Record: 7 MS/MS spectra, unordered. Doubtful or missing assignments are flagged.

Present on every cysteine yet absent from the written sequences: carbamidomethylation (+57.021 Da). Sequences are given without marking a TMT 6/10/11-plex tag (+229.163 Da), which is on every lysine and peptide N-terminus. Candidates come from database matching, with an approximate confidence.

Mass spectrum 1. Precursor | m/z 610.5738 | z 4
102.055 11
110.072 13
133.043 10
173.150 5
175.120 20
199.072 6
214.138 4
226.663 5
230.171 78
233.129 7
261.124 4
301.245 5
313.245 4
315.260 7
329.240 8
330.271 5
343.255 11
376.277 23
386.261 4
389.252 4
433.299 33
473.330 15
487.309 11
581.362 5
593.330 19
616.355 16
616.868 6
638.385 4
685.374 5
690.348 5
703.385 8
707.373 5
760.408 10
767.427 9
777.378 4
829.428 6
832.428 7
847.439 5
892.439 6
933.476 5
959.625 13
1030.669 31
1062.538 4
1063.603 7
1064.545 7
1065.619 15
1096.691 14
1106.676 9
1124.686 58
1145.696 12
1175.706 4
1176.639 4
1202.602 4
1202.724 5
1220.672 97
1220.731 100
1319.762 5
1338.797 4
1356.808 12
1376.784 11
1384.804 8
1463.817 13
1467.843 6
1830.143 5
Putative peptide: IHTGEKPYTCSNCGK [0.99]
Modified residues: only the fixed ones
Formula: C96[13C]12H174N25[15N]3O31S2
Monoisotopic mass: 2438.2655 Da
Share of listed intensity explained: 40%
Backbone bonds with an ion: 10 of 14
Source protein: Zinc finger protein 483 (ZNF483, Q8TF39)
Taxon: Homo sapiens
Observed mass: 2438.266 Da
Residues the ladder does not order: H2-T3, P7-Y8, T9-S11
Fragment matches:
mz,ion
376.277,y1
433.299,y2
593.330,y3
707.373,y4
343.255,b1
581.362,b3
638.385,b4
767.427,b5
1124.686,b6
1384.804,b8
690.348,y4-NH3
777.378,y5-NH3
1106.676,b6-H2O
1467.843,b9-H2O
315.260,a1
1096.691,a6
1356.808,a8
102.055,immonium E
110.072,immonium H
133.043,immonium C(cam)
230.171,whole tag

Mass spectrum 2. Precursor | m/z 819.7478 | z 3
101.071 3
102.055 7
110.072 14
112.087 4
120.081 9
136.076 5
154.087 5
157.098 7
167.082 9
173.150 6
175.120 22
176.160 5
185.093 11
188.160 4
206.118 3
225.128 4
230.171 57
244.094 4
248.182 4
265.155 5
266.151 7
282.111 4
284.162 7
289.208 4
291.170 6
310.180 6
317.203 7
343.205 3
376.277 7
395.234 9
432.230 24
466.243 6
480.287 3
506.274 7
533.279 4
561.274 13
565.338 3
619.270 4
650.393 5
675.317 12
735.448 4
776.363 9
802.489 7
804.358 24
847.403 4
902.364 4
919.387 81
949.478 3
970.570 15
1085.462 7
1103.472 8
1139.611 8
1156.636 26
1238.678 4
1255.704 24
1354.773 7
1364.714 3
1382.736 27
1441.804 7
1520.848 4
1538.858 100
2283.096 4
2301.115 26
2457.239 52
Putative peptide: SDENEDPSVVGEFKGSFR [0.99]
Modified residues: only the fixed ones
Formula: C101[13C]8H167N25[15N]2O37
Monoisotopic mass: 2456.2225 Da
Share of listed intensity explained: 75%
Backbone bonds with an ion: 13 of 17
Source protein: Myoferlin (MYOF, Q9NZM1)
Taxon: Homo sapiens
Observed mass: 2456.222 Da
Residues the ladder does not order: G11-E12, F13-K14, G15-F17
Fragment matches:
mz,ion
175.120,y1
466.243,y4
970.570,y6
1156.636,y8
1255.704,y9
1354.773,y10
1441.804,y11
1538.858,y12
317.203,b1
432.230,b2
561.274,b3
675.317,b4
804.358,b5
919.387,b6
1103.472,b8
1139.611,y8-NH3
1238.678,y9-NH3
1520.848,y12-H2O
902.364,b6-NH3
1085.462,b8-H2O
289.208,a1
533.279,a3
776.363,a5
2457.239,precursor
157.098,int VG
167.082,int PS-H2O
185.093,int PS
244.094,int EN
266.151,int PSV-H2O
284.162,int PSV
102.055,immonium E
112.087,immonium R-NH3
120.081,immonium F
230.171,whole tag

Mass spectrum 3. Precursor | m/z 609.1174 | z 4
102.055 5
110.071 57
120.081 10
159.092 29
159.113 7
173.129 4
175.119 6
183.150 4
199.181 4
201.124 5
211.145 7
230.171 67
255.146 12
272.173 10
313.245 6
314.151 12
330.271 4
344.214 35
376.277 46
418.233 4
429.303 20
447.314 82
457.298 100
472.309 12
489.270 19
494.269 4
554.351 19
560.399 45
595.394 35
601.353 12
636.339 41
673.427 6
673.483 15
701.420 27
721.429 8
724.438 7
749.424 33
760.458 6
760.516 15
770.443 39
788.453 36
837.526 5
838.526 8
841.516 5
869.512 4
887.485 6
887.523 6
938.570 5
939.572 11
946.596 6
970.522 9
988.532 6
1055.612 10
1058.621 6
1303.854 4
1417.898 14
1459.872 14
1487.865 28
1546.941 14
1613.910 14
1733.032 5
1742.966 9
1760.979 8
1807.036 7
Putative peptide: NLPFSVENKWSLLAK [0.99]
Modified residues: only the fixed ones
Formula: C106[13C]12H188N23[15N]3O28
Monoisotopic mass: 2432.4400 Da
Share of listed intensity explained: 68%
Backbone bonds with an ion: 14 of 14
Source protein: Cytochrome c oxidase subunit 7C, mitochondrial (COX7C, P15954)
Taxon: Homo sapiens
Observed mass: 2432.440 Da
Residues the ladder does not order: none
Fragment matches:
mz,ion
376.277,y1
447.314,y2
560.399,y3
673.483,y4
760.516,y5
946.596,y6
1303.854,y7
1417.898,y8
1546.941,y9
1733.032,y11
344.214,b1
457.298,b2
554.351,b3
701.420,b4
788.453,b5
887.523,b6
1487.865,b9
1760.979,b11
770.443,b5-H2O
869.512,b6-H2O
1742.966,b11-H2O
429.303,a2
673.427,a4
760.458,a5
1459.872,a9
173.129,int SL-CO
183.150,int LP-CO
201.124,int SL
211.145,int LP
472.309,int NK
601.353,int ENK
102.055,immonium E
120.081,immonium F
159.092,immonium W
230.171,whole tag

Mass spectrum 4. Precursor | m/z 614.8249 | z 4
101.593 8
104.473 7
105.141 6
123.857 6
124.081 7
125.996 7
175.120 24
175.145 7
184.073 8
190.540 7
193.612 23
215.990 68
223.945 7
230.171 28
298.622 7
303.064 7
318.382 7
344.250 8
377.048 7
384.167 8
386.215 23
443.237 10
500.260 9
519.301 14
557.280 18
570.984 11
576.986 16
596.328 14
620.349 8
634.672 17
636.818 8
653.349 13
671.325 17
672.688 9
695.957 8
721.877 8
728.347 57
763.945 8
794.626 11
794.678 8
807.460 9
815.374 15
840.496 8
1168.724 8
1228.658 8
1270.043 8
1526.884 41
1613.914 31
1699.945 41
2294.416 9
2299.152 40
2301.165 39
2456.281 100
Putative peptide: RPGPGGKAGSSGSSSGGGGGGPGGR [0.90]
Modified residues: only the fixed ones
Formula: C93[13C]8H168N34[15N]2O35
Monoisotopic mass: 2455.2682 Da
Share of listed intensity explained: 38%
Backbone bonds with an ion: 8 of 24
Source protein: Protein PRRC2A (PRRC2A, P48634)
Taxon: Homo sapiens
Observed mass: 2455.270 Da
Residues the ladder does not order: R1-S14, P22-G24
Fragment matches:
mz,ion
175.120,y1
386.215,y4
193.612,y4(2+)
443.237,y5
500.260,y6
557.280,y7
671.325,y9
728.347,y10
815.374,y11
576.986,b15(3+)
2456.281,precursor
230.171,whole tag

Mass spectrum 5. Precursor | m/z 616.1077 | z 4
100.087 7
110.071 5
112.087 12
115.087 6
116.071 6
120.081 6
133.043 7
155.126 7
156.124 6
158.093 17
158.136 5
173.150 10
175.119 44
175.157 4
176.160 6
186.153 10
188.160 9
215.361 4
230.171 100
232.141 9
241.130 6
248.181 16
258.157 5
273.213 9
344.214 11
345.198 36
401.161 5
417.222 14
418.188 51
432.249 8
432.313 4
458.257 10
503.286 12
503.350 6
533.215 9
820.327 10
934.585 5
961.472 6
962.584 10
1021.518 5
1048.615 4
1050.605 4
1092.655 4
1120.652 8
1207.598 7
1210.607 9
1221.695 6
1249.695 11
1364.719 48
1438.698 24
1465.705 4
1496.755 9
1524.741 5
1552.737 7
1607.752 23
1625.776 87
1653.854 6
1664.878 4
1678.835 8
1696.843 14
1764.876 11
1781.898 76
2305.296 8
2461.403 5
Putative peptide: GTGNKNKITITNDQNR [0.60]
Observed mass: 2460.402 Da
Fragment matches:
mz,ion
175.119,y1
417.222,y3
961.472,y8
158.093,y1-NH3
2461.403,precursor
112.087,immonium R-NH3
230.171,whole tag

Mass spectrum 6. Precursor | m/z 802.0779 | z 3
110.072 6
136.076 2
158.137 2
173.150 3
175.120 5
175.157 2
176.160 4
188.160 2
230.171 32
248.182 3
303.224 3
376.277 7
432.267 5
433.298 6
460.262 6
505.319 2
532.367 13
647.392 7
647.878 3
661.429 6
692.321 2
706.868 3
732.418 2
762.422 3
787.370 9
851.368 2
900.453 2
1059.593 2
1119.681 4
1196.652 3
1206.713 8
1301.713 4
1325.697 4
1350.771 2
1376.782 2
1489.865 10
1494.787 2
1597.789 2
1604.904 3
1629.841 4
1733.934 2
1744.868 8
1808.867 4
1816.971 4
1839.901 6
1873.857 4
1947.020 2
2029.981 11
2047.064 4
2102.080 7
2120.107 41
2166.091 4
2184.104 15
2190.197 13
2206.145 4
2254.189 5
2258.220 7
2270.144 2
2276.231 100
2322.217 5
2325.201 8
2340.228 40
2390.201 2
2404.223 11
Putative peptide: TEM[Oxidation]EDLM[Oxidation]SSKDDVGK [0.90]
Modified residues: oxidation on M3 and oxidation on M7
Formula: C91[13C]12H173N20[15N]3O37S2
Monoisotopic mass: 2403.2118 Da
Share of listed intensity explained: 28%
Backbone bonds with an ion: 9 of 14
Source protein: Myosin-9 (MYH9, P35579)
Taxon: Homo sapiens
Observed mass: 2403.212 Da
Residues the ladder does not order: T1-E2, M3-D5, L6-S8
Fragment matches:
mz,ion
376.277,y1
433.298,y2
532.367,y3
647.392,y4
762.422,y5
1119.681,y6
1206.713,y7
460.262,b2
851.368,b5
1376.782,y9-CH4SO
1489.865,y10-CH4SO
1604.904,y11-CH4SO
1733.934,y12-CH4SO
787.370,b5-CH4SO
900.453,b6-CH4SO
1808.867,b12-CH4SO
303.224,a1
432.267,a2
2404.223,precursor
230.171,whole tag

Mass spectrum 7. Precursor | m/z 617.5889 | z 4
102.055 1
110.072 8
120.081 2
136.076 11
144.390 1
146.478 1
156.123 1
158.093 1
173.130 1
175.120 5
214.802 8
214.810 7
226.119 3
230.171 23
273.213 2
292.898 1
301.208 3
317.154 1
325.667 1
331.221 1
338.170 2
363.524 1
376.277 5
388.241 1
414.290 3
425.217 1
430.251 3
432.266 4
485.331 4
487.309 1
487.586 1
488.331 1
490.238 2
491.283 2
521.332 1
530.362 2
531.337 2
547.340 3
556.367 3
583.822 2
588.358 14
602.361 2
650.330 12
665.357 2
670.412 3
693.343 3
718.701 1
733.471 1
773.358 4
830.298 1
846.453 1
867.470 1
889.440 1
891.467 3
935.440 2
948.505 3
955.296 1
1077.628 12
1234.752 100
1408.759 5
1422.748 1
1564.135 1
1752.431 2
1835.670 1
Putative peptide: TTVGVDGSLYKTHPQYSR [0.90]
Modified residues: only the fixed ones
Formula: C104[13C]8H177N27[15N]2O33
Monoisotopic mass: 2466.3273 Da
Share of listed intensity explained: 29%
Backbone bonds with an ion: 8 of 17
Source protein: Hexokinase-1 (HK1, P19367)
Taxon: Homo sapiens
Observed mass: 2466.326 Da
Residues the ladder does not order: V5-L9, Y10-H13, P14-Q15, Y16-S17
Fragment matches:
mz,ion
175.120,y1
425.217,y3
650.330,y5
325.667,y5(2+)
1408.759,y9
331.221,b1
432.266,b2
531.337,b3
588.358,b4
158.093,y1-NH3
317.154,y5-NH3(2+)
110.072,immonium H
136.076,immonium Y
230.171,whole tag

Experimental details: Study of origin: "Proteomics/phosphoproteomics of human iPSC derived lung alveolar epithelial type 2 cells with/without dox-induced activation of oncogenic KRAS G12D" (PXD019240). Organism: Homo sapiens. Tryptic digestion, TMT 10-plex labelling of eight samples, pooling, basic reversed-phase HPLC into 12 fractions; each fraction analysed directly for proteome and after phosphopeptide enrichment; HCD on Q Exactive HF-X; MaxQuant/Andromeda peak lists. Protein cleavage by trypsin. Spectrometer: Q Exactive HF-X. Fragments with a clear isotope pattern were recalculated as singly charged ions.